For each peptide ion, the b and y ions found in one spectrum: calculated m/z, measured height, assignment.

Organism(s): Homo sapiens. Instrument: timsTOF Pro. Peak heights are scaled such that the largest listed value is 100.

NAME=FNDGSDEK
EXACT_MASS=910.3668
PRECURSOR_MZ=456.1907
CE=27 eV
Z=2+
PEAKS
276.1554[35.82] y2, 377.1456[71.63] b3, 478.2144[19.40] y4, 535.2358[77.59] y5, 650.2628[37.30] y6
764.3057[100.00] y7
END

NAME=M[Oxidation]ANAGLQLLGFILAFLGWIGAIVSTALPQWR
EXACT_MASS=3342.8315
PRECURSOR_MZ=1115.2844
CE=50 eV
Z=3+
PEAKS
333.1227[34.21] b3, 361.1983[38.16] y2, 461.1813[27.63] b5, 574.2654[57.89] b6, 586.3096[100.00] y4
699.3937[81.58] y5, 770.4308[30.26] y6, 815.4080[13.16] b8, 871.4785[13.16] y7, 928.4921[64.50] b9
958.5105[31.58] y8, 985.5135[30.26] b10, 1057.5789[13.16] y9, 1170.6630[31.58] y10, 1245.6660[28.95] b12
1298.7216[30.26] y12, 1358.7501[32.89] b13, 1411.8057[13.16] y13
END

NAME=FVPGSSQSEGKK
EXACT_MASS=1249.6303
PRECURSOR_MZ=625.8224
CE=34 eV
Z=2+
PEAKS
247.1441[44.24] b2, 332.2292[50.98] y3, 461.2718[42.31] y4, 548.3038[9.61] y5, 763.3945[42.31] y7
850.4265[63.48] y8, 907.4479[100.00] y9, 1004.5007[100.00] y10
END